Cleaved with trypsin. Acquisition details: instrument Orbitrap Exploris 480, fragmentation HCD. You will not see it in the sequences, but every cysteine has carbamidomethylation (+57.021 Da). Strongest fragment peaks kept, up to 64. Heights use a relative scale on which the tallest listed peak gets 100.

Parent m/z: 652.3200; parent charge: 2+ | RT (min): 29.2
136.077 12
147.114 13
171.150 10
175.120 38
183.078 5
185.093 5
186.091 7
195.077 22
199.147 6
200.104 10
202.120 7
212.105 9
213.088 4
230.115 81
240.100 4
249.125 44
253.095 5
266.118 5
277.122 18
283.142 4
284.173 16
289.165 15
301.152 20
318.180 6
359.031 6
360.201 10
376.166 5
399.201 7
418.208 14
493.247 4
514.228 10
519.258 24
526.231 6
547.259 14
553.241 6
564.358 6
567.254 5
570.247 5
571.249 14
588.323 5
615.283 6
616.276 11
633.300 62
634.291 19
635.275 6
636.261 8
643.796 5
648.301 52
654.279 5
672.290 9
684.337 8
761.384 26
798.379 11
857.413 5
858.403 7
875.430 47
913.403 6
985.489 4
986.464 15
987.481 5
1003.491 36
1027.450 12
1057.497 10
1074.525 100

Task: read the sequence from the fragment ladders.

The precursor ion at m/z 652.3200 carries charge 2+, so its neutral mass is 1302.625 Da.

y fragments, read from the C-terminus, starting with one water and one proton (19.018):
y1 175.120: +156.102 = R
y2 289.165: +114.045 = N
y3 418.208: +129.043 = E
y5 648.301: +230.093 = maybe E + T, or M + V; order not shown
y6 761.384: +113.083 = L/I
y7 875.430: +114.046 = N
y8 1003.491: +128.061 = Q
y9 1074.525: +71.034 = A
Between the last y ion and the whole peptide (MH+): 229.11 = maybe Q + T; order not shown

From a start of one proton (1.007), the b ions read from the N-terminal end:
b2 230.115: +229.108 = maybe Q + T; order not shown
b3 301.152: +71.037 = A

The steps fix <229.108>AQNL<230.093>ENR, where a mass stands for residues that they leave open. L is written for L/I.

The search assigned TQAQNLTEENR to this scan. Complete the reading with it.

The gap of 229.108 is TQ, calculated 229.106.
The gap of 230.093 is TE, calculated 230.090.
Calculated mass 1302.616 Da; observed 1302.625 Da.

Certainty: 0.99
Peaks accounted for:
m/z 175.120: y1
m/z 289.165: y2
m/z 418.208: y3
m/z 648.301: y5
m/z 761.384: y6
m/z 875.430: y7
m/z 1003.491: y8
m/z 1074.525: y9
m/z 230.115: b2
m/z 301.152: b3
m/z 857.413: y7-18
m/z 858.403: y7-17
m/z 986.464: y8-17
m/z 493.247: y8-18^2
m/z 1057.497: y9-17
m/z 212.105: b2-18
m/z 213.088: b2-17
m/z 283.142: b3-18
m/z 526.231: b5-17
m/z 202.120: a2
m/z 200.104: QA internal